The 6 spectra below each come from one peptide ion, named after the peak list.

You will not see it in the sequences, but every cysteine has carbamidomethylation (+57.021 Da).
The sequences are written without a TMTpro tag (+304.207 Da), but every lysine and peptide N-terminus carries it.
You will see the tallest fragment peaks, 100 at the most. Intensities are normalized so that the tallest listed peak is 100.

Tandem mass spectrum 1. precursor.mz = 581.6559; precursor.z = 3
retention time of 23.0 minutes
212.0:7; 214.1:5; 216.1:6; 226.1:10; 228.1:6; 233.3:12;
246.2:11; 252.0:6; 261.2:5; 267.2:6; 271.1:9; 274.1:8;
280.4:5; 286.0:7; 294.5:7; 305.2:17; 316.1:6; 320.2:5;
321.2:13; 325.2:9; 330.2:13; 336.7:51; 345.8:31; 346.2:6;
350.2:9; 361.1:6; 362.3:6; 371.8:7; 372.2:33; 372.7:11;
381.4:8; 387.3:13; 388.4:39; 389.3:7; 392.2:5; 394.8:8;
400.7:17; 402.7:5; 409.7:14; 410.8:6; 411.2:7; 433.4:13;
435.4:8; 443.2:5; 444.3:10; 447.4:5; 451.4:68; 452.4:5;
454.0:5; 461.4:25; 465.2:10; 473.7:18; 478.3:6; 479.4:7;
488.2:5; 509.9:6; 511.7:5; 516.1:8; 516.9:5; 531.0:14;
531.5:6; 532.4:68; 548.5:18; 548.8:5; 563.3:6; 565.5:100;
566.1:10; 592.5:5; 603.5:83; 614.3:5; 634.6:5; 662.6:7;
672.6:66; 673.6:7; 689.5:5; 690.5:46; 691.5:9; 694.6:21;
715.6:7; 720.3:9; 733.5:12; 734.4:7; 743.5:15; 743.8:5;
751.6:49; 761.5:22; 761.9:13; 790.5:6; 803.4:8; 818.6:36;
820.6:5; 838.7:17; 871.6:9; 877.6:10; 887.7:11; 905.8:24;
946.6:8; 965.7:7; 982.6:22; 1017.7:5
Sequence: GVAASAGSSGENK, 0.99
Molecular formula: C60[13C]14H125N17[15N]4O26 | Precursor mass error: +0.2 ppm | Share of listed intensity explained: 51% | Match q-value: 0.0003 | Source protein: Replication factor C subunit 4 (RFC4, P35249) | Residues: 21-33 | Observed mass: 1741.946 Da
Fragment ions: y(2) (565.5); b(4) (603.5); b(3) (532.4); y(1) (451.4); b(5)-H2O (672.6); y(4) (751.6); b(5) (690.5); b(7) (818.6); b(6)-H2O++ (372.2); b(5)++ (345.8); b(2) (461.4); b(6) (761.5); y(7) (982.6); y(3) (694.6); y(5) (838.7); b(7)++ (409.7); a(2) or y(1)-H2O (433.4); y(4)-H2O (733.5); b(6)++ (381.4); b(5)-H2O M+1 (673.6); y(1) M+1 (452.4)

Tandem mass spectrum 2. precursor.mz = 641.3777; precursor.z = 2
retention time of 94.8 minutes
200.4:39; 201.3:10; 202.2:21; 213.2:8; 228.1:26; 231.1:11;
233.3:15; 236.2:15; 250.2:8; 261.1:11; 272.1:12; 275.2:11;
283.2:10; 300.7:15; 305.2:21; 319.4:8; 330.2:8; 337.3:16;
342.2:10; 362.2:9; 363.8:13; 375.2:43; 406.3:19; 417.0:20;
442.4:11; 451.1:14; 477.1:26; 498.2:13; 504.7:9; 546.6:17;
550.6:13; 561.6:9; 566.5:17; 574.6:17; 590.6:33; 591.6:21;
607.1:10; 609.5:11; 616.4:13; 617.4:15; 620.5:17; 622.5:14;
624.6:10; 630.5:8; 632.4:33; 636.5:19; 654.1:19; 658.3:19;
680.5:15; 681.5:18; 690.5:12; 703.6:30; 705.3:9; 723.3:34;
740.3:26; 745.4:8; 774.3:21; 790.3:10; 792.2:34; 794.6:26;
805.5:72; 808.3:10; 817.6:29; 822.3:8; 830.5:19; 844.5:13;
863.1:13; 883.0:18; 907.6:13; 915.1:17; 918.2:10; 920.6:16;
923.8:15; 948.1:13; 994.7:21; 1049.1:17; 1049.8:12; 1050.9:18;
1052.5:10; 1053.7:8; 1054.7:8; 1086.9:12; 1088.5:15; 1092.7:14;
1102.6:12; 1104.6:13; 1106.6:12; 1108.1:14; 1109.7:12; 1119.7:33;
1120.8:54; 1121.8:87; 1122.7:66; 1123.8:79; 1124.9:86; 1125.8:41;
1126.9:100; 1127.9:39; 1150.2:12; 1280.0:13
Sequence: GDFVSLALR, 0.90
Molecular formula: C52[13C]7H97N13[15N]2O16 | Precursor mass error: -0.4 ppm | Share of listed intensity explained: 12% | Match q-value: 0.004 | Source protein: Agrin (AGRN, O00468) | Residues: 1688-1696 | Observed mass: 1280.741 Da
Fragment ions: y(7) (805.5); b(4) (723.3); p-H2O++ (632.4); b(2) (477.1); b(7) (994.7); y(6) (658.3); y(8) (920.6); y(3)-NH3 (342.2); b(4)-H2O (705.3); b(1) (362.2)

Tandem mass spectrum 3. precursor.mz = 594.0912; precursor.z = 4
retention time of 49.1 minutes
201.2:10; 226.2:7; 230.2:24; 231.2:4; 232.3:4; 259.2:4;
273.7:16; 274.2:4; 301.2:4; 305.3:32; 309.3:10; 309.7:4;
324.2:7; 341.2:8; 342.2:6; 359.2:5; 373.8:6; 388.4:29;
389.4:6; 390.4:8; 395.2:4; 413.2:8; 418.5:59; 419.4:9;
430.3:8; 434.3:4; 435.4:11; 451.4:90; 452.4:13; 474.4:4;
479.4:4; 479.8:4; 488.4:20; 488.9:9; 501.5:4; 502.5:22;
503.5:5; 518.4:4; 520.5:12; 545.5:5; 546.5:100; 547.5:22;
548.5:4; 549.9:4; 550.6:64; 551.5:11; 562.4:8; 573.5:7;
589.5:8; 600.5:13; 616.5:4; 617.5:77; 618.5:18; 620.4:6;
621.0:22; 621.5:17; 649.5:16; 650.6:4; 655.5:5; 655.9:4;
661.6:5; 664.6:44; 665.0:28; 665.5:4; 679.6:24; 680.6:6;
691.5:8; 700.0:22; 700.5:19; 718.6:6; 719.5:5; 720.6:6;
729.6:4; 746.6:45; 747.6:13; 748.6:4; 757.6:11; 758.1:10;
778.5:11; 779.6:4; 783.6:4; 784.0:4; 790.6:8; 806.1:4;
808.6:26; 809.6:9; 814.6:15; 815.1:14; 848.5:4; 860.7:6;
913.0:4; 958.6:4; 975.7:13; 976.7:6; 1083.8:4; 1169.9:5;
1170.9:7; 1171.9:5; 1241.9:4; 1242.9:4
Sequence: LQAENDASKEEVK, 0.99
Molecular formula: C84[13C]21H176N20[15N]6O34 | Precursor mass error: -0.5 ppm | Share of listed intensity explained: 60% | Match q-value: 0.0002 | Source protein: Kinesin-1 heavy chain (KIF5B, P33176) | Residues: 477-489 | Observed mass: 2372.336 Da
Fragment ions: b(2) (546.5); y(1) (451.4); b(3) (617.5); y(2) (550.6); b(1) (418.5); b(4) (746.6); y(6)++ (664.6); y(4) (808.6); y(3) (679.6); y(5)++ (621.0); y(7)++ (700.0); b(2) M+1 (547.5); b(6)++ (488.4); b(3) M+1 (618.5); y(9)++ (814.6); b(4) M+1 (747.6); y(1) M+1 (452.4); b(3)-NH3 (600.5); b(6) (975.7); y(2) M+1 (551.5); y(8)++ (757.6); y(4) M+1 (809.6); b(1) M+1 (419.4); a(1) (390.4); y(4)-H2O (790.6); a(3) (589.5); b(6) M+1 (976.7); b(5) (860.7); y(3) M+1 (680.6); y(3)-H2O (661.6); b(6)-NH3 (958.6); b(9)++ (783.6); b(4)-NH3 (729.6)

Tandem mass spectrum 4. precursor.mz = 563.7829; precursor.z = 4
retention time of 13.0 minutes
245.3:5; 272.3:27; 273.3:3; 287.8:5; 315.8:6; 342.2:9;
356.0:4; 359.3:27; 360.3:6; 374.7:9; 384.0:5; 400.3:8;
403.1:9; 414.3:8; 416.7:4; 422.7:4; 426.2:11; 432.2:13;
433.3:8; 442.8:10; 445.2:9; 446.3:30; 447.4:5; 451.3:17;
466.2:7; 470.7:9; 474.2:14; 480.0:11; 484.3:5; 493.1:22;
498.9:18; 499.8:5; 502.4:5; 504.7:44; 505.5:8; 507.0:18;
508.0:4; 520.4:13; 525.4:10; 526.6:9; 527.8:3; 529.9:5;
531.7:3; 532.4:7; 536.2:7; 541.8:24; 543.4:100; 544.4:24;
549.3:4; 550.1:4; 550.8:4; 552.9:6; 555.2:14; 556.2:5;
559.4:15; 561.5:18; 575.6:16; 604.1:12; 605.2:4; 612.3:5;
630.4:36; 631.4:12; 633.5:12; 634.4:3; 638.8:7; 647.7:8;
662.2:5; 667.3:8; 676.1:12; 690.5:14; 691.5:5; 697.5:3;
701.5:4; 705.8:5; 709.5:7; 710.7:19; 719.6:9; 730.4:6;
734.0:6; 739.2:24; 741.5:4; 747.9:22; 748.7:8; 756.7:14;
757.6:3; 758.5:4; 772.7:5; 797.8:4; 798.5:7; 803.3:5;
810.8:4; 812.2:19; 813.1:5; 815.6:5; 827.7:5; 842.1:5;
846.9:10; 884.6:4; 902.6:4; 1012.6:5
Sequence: QSLGHGQHGSGSGQSPSPSR, 0.99
Molecular formula: C85[13C]7H147N31[15N]2O33 | Precursor mass error: +0.5 ppm | Share of listed intensity explained: 47% | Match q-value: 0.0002 | Source protein: Hornerin (HRNR, Q86YZ3) | Observed mass: 2251.102 Da
Fragment ions: y(5) (543.4); y(6) (630.4); y(4) (446.3); y(3) (359.3); y(5)++ (272.3); b(13)-H2O++ (739.2); y(5) M+1 (544.4); b(13)++ (747.9); b(14)++ (812.2); b(7)++ (507.0); b(8)++ (575.6); p-H2O++++ (559.4); b(4) (690.5); b(2) (520.4); b(3) (633.5); b(11)++ or y(14)-H2O++ (676.1); b(9)++ (604.1); y(6) M+1 (631.4); b(6)++ (442.8); b(12)++ (719.6); y(3)-NH3 (342.2); b(10)++ (647.7); y(3) M+1 (360.3); b(7) (1012.6); y(4) M+1 (447.4); b(4) M+1 (691.5); b(6) (884.6); y(7) (758.5); b(3) M+1 (634.4)

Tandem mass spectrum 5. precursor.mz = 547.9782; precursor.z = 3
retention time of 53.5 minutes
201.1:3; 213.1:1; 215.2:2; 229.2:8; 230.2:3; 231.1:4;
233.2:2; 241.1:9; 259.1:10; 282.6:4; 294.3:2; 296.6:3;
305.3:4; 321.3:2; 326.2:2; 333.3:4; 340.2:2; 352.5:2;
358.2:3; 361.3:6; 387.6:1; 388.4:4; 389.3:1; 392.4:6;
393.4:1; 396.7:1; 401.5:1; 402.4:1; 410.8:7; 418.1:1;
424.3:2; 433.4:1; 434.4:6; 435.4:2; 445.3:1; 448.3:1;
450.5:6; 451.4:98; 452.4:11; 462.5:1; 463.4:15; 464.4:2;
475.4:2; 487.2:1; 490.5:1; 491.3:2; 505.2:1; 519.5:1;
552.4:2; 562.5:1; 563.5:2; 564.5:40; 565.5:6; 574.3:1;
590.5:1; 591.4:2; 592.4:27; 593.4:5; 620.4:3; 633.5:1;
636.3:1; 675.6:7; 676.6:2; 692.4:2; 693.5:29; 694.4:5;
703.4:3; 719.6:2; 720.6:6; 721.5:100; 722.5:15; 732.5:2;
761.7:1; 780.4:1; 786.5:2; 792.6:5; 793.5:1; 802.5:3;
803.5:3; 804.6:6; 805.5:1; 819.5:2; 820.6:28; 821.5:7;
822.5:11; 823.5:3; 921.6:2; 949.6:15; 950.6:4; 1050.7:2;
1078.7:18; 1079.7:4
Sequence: SAEEVEEIK, 0.99
Molecular formula: C59[13C]14H122N12[15N]4O25 | Precursor mass error: +0.6 ppm | Share of listed intensity explained: 74% | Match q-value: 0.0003 | Source protein: Peptidyl-prolyl cis-trans isomerase-like 4 (PPIL4, Q8WUA2) | Residues: 204-212 | Observed mass: 1640.913 Da
Fragment ions: b(4) (721.5); y(1) (451.4); y(2) (564.5); y(3) (693.5); b(5) (820.6); b(3) (592.4); b(7) (1078.7); b(4) M+1 (722.5); b(2) (463.4); b(6) (949.6); y(4) (822.5); y(1) M+1 (452.4); b(5) M+1 (821.5); y(3)-H2O (675.6); y(2) M+1 (565.5); y(1)-NH3 (434.4); b(4)++ (361.3); b(1) (392.4); y(3) M+1 (694.4); b(3) M+1 (593.4); b(6) M+1 (950.6); b(7) M+1 (1079.7); b(5)-H2O (802.5); y(4) M+1 (823.5); y(6) (1050.7); y(3)-H2O M+1 (676.6); b(2) M+1 (464.4); b(1) M+1 (393.4)

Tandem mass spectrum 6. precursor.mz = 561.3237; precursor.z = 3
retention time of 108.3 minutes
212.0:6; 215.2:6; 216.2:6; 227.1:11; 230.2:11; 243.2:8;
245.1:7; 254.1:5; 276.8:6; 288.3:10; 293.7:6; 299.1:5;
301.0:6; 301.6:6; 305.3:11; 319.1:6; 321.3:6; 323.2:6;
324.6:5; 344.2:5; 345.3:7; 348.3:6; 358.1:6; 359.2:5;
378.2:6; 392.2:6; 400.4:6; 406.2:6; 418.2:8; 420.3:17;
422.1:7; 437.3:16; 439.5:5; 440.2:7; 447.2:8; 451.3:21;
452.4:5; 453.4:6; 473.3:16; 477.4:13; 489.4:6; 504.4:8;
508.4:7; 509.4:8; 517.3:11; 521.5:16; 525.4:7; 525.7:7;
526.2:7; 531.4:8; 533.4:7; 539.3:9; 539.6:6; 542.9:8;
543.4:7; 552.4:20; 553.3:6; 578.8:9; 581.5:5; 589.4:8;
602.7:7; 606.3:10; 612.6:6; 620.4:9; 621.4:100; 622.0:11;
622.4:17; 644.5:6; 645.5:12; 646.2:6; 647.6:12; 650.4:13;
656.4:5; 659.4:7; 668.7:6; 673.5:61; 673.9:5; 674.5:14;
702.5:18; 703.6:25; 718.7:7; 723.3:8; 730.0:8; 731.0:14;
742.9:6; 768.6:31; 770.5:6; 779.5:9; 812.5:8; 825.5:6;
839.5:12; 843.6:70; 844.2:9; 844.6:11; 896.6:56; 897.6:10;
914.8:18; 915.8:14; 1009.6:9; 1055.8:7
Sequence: TTNFAGILSQGLR, 0.90
Molecular formula: C68[13C]7H125N19[15N]2O22 | Precursor mass error: +0.5 ppm | Share of listed intensity explained: 36% | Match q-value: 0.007 | Source protein: Poly [ADP-ribose] polymerase 1 (PARP1, P09874) | Residues: 866-878 | Observed mass: 1680.949 Da
Fragment ions: b(3) (621.4); y(8) (843.6); y(6) (673.5); b(6) (896.6); b(4) (768.6); y(9) (914.8); y(4) (473.3); b(5) (839.5); y(2) (288.3); b(6) M+1 (897.6); b(7) (1009.6); y(10)++ (531.4); y(3) (345.3); b(2)-H2O (489.4)

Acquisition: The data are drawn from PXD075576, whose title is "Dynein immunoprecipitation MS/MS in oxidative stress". Taxonomy: Homo sapiens. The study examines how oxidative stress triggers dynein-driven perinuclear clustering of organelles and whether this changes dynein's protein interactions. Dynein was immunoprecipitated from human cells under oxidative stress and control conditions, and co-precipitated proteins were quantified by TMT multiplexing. Dynein immunoprecipitation; on-bead reduction, alkylation, trypsin digestion; TMTpro 18plex labelling, pooled, high-pH reverse-phase fractionation; nanoLC C18 on Orbitrap Eclipse with FAIMS (three compensation voltages), real-time search SPS-MS3 reporter quantification. Proteolysis was carried out with trypsin. Precursors were fragmented using HCD; instrument: Orbitrap Eclipse. Expect fragment mass errors of up to 0.5 m/z.